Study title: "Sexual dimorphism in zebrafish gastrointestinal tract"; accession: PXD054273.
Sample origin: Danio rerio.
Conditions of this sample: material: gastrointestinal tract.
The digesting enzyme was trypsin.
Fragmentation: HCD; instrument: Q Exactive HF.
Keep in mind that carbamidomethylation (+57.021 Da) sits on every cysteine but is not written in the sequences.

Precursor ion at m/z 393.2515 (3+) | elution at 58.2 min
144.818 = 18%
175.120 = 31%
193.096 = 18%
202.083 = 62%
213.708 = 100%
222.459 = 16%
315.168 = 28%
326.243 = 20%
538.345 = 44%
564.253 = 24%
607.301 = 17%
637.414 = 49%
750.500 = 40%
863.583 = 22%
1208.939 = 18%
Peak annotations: 175.120: y1, 202.083: SN internal, 315.168: b3, 326.243: LLV internal, 538.345: y4, 637.414: y5, 750.500: y6, 863.583: y7
Suggested sequence: ISNLLVLHLR [confident]
Modifications: none
Calculated monoisotopic mass: 1176.7343 Da
Matched intensity: 58%
Protein: DNA replication licensing factor MCM6 (mcm6, A3KMS0)
Protein positions: 730-739
Precursor neutral mass: 1176.733 Da
Residues whose order the peaks leave open: I1-N3, L7-L9